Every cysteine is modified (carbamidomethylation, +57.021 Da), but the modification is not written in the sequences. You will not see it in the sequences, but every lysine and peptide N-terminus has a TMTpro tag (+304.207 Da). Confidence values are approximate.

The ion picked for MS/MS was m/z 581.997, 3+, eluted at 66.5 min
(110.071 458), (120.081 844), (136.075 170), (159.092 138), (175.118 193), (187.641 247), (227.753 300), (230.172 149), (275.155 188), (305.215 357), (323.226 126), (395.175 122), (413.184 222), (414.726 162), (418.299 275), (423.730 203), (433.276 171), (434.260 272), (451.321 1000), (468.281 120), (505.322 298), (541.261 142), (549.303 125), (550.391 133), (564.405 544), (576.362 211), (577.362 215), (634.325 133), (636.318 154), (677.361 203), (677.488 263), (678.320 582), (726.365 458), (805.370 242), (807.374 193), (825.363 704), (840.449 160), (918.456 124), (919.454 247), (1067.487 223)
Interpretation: EEDM(+15.99)LELLK (0.99)
Mods: oxidation on M4 | Chemical formula: C64[13C]14H132N12[15N]4O25S | Theoretical neutral mass: 1742.9621 Da | Bonds covered: 5 of 8 | From protein: General transcription factor IIE subunit 1 (GTF2E1, P29083) | Protein positions: 45-53 | Species: Homo sapiens | Precursor neutral mass: 1742.969 Da | Order taken from the database: E2-M4, L5-E6
Assignments: 305.215 = whole tag, 434.260 = b1, 451.321 = y1, 564.405 = y2, 677.488 = y3, 825.363 = b4, 1067.487 = b6

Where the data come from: This sample is of Homo sapiens origin. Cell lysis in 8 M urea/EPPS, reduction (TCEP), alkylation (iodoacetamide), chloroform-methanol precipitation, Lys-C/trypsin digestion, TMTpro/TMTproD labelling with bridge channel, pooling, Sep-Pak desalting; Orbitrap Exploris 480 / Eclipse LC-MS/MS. Sample conditions: material: cells. Digestion protease: trypsin. The spectra were recorded with HCD fragmentation.